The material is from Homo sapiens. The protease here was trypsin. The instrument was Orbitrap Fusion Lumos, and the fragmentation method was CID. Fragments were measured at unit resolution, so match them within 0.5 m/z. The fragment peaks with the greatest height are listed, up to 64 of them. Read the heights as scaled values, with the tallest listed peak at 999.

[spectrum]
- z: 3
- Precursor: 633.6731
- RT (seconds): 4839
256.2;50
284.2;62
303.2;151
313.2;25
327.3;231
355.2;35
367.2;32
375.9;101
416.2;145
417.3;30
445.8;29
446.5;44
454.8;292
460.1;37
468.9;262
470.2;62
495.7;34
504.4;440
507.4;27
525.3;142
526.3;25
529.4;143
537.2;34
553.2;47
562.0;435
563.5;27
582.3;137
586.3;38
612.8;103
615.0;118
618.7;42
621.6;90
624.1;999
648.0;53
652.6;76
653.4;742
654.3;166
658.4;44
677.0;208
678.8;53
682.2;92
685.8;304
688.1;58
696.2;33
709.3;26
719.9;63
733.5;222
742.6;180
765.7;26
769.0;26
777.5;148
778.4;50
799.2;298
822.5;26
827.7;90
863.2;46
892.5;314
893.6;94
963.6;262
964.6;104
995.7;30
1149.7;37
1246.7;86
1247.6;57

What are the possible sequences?
(+229.16)-HSAQPWADFTLLGAR 99%

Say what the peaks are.
y3+: 303.2
b4++: 327.3
b1+: 367.2
b5++: 375.9
y4+: 416.2
y4+ M+1: 417.3
b6++: 468.9
b7++: 504.4
b3-H2O+: 507.4
b3+: 525.3
b3+ M+1: 526.3
y5+: 529.4
b8++: 562.0
y11-H2O++: 615.0
y11++: 624.1
b4+: 653.4
b4+ M+1: 654.3
b10-H2O++: 677.0
b10++: 685.8
y12++: 688.1
b11-H2O++: 733.5
b11++: 742.6
y7+: 777.5
y7+ M+1: 778.4
b12++: 799.2
b13++: 827.7
b14++: 863.2
y8+: 892.5
y8+ M+1: 893.6
y9+: 963.6
y9+ M+1: 964.6
y10+: 1149.7
y11+: 1246.7
y11+ M+1: 1247.6